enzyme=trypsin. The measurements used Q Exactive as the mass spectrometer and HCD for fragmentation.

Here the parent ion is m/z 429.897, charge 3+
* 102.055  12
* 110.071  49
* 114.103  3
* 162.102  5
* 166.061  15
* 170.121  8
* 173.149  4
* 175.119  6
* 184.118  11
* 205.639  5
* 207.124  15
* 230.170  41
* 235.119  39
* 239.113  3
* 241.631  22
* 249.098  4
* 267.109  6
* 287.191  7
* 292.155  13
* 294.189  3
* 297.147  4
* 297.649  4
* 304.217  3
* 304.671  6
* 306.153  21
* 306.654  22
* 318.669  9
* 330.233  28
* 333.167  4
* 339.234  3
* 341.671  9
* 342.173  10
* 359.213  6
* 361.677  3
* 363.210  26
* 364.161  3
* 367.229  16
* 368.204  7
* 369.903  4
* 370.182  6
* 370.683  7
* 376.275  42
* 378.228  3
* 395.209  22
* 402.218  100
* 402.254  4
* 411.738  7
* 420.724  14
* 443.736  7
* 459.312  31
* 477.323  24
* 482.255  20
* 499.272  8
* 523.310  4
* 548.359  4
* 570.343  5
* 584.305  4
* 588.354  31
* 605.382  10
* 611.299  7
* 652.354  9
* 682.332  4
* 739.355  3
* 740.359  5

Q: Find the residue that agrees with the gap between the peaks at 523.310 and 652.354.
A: The gap amounts to 129.044; the matching residue is glutamate (E) at residue mass 129.043.

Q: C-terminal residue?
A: Lysine, K.

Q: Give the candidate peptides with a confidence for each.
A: (+229.16)-GDPHEM(+15.99)K(+229.16) (0.99)

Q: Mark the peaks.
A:
- 102.055: immonium E
- 110.071: immonium H
- 230.170: cleaved tag
- 287.191: b1
- 318.669: b4++
- 363.210: y4-CH4SO++
- 364.161: int. PHE
- 376.275: y1
- 395.209: y4++
- 402.218: b2
- 411.738: y5-CH4SO++
- 443.736: y5++
- 459.312: y2-CH4SO
- 499.272: b3
- 523.310: y2
- 588.354: y3-CH4SO
- 652.354: y3
Probable co-eluting peptide: (+229.16)-HDEAGATK(+229.16), 3+, precursor 429.57. Ions: y2 477.323, b2 482.255, y3 548.359, y4 605.382, b3 611.299, b4 682.332, b5 739.355